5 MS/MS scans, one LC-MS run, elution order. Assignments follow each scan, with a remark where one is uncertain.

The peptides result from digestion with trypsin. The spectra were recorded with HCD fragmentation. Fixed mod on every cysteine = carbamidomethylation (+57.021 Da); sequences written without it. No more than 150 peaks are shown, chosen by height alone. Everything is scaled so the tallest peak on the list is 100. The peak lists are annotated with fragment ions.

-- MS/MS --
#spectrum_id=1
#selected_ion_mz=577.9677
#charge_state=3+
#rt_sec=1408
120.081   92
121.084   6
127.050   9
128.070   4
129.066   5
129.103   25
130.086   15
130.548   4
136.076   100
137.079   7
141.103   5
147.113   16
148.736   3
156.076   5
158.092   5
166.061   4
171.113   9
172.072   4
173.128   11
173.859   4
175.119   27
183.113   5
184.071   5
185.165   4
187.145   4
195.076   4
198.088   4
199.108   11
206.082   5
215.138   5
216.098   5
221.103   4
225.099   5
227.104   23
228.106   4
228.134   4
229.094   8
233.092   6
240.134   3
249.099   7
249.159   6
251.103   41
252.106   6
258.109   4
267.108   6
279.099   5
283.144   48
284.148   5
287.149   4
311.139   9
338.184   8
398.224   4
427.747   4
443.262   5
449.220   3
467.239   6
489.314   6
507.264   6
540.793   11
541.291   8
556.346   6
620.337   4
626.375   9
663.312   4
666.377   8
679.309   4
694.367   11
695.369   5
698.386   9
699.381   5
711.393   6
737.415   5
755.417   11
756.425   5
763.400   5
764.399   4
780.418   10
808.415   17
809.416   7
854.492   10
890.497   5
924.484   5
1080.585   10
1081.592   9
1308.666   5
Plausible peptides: unidentified
Some peaks fit a peptide that may have been co-isolated: RFYLGGNPEVEHSVK [z=3] - y1+ 147.113, b3+ 467.239, b6+ 694.367, y6+ 698.386, b7+ 808.415, y8+ 924.484

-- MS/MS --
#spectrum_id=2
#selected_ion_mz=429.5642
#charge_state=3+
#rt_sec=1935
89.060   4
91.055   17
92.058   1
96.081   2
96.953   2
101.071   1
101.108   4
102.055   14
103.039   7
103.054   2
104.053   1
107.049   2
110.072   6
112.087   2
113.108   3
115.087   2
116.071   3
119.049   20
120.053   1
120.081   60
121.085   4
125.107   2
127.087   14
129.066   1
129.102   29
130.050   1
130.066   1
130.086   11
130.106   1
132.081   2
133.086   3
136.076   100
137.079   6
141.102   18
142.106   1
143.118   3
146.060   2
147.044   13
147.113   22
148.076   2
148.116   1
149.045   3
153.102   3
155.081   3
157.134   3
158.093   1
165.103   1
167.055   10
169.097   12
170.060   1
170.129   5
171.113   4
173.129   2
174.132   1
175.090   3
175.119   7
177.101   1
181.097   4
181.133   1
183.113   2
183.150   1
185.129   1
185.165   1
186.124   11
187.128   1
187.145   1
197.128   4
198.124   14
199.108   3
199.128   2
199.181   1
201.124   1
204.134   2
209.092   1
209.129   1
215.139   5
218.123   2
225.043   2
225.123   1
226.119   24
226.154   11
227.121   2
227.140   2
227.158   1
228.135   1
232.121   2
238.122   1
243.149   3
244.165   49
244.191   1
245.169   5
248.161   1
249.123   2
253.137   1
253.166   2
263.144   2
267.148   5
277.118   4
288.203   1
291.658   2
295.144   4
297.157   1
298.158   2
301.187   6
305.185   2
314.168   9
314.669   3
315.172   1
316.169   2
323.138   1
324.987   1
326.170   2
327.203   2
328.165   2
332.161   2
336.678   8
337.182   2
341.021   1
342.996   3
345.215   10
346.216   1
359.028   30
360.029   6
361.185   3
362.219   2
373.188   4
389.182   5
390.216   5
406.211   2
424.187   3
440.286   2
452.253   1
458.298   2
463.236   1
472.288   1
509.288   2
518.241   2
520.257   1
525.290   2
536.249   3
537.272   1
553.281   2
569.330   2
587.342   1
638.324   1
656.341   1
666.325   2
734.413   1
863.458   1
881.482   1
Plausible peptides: unidentified

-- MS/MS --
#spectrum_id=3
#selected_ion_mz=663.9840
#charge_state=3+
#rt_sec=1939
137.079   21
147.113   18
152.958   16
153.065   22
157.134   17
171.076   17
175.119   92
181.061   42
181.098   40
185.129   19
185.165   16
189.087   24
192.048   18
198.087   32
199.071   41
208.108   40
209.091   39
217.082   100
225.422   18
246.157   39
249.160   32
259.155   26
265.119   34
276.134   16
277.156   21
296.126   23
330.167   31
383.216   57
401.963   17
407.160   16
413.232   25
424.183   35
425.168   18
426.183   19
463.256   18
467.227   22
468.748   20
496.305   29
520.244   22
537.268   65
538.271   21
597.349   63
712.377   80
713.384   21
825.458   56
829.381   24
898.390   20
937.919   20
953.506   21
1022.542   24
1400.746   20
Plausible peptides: unknown

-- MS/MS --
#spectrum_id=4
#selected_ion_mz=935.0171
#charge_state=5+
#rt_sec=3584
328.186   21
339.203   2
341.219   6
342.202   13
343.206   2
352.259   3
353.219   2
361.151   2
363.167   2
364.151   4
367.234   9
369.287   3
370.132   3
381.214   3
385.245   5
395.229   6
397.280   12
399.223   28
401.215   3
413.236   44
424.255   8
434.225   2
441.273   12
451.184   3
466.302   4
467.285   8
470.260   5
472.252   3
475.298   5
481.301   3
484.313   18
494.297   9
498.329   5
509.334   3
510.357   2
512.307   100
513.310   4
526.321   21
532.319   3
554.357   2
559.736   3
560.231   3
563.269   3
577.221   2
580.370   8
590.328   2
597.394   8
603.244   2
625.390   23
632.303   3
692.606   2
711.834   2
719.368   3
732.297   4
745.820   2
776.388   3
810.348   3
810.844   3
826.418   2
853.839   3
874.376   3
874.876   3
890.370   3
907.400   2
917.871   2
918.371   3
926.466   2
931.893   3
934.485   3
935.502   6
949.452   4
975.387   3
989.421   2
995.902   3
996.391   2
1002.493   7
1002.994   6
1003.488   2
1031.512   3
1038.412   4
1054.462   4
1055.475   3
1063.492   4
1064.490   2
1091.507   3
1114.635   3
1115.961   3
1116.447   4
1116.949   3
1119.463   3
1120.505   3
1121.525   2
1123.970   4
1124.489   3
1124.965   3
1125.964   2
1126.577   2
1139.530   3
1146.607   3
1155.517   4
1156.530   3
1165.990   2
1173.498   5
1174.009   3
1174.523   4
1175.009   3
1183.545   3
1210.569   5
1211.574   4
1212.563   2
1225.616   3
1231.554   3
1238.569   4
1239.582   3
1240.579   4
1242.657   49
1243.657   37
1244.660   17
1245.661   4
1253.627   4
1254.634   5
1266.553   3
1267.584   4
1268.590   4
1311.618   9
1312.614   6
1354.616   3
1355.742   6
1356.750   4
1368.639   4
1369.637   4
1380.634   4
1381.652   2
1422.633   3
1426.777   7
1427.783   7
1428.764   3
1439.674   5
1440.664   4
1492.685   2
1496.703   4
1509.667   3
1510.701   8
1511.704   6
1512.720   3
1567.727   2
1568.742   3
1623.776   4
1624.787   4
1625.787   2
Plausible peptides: unknown

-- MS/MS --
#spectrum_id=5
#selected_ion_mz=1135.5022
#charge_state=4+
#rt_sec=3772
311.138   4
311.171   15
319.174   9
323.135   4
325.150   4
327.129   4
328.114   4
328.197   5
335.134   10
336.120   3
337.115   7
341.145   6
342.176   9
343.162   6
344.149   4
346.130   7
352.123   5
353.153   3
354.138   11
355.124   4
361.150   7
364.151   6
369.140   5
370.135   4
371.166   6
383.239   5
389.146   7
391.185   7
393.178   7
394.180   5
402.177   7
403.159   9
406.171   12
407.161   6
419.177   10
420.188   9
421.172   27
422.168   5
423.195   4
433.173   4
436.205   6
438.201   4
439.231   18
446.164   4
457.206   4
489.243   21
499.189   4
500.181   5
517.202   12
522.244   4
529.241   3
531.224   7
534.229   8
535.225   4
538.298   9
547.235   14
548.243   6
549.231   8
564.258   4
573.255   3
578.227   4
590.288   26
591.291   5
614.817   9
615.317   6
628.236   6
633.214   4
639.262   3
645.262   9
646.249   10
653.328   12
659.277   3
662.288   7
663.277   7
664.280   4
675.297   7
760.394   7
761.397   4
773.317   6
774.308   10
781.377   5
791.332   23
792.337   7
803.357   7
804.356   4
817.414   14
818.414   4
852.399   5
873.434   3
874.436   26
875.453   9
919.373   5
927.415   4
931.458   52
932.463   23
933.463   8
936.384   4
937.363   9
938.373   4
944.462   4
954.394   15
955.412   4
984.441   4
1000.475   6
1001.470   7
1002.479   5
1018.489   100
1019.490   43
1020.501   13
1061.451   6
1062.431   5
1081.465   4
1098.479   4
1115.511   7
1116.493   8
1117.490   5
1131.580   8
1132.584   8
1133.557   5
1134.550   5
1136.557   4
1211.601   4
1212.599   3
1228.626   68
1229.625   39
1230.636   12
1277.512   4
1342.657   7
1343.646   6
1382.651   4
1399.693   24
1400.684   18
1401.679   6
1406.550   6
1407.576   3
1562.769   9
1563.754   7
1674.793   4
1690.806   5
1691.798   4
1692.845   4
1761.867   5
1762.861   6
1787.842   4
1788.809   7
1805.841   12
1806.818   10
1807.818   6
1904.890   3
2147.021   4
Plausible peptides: none found